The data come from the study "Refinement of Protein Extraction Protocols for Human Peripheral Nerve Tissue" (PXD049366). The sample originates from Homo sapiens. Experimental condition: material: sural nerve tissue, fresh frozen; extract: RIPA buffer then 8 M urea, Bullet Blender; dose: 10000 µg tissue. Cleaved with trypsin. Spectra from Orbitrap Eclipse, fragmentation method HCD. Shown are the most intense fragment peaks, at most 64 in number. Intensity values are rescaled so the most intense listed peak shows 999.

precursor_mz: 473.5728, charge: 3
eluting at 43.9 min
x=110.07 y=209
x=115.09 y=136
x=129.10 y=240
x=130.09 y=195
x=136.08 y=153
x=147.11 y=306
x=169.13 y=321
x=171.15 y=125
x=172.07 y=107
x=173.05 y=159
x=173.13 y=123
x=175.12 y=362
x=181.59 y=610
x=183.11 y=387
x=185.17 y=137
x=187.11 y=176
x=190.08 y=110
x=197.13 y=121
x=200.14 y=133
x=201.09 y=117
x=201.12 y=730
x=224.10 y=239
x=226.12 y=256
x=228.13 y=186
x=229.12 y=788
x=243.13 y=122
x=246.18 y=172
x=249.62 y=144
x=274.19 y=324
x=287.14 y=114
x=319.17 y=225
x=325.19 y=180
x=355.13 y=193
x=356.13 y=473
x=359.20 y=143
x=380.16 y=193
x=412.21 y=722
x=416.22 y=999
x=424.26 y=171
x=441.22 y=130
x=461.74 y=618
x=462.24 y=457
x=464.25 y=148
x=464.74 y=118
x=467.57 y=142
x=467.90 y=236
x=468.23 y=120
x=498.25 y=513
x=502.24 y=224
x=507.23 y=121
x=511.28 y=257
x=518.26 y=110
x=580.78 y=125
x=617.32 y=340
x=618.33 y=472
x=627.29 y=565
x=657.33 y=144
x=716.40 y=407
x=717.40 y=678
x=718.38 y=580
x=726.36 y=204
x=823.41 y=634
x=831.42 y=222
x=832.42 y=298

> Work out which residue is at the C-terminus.
Residue: arginine (R).

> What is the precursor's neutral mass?
The neutral mass is 1417.697 Da, from (m/z − 1.00728) × 3.

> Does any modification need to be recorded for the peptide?
No reportable modification.

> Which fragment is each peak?
m/z 175.12: y1 +R
m/z 441.22: y3 +HE
m/z 498.25: y4 +G
m/z 249.62: y4^2
m/z 627.29: y5 +E
m/z 726.36: y6 +V
m/z 823.41: y7 +P
m/z 412.21: y7^2
m/z 461.74: y8^2 +V
m/z 511.28: y9^2 +V
m/z 416.22: y11^3 +PQ
m/z 173.05: b2 +DG
m/z 287.14: y2-NH3
m/z 380.16: b4-H2O
m/z 467.57: precursor-H2O^3
m/z 467.90: precursor-NH3^3
m/z 325.19: int. PQV
m/z 424.26: int. PQVV
m/z 110.07: imm H

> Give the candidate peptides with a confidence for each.
DGPQVVPVEGHER
Confidence: secure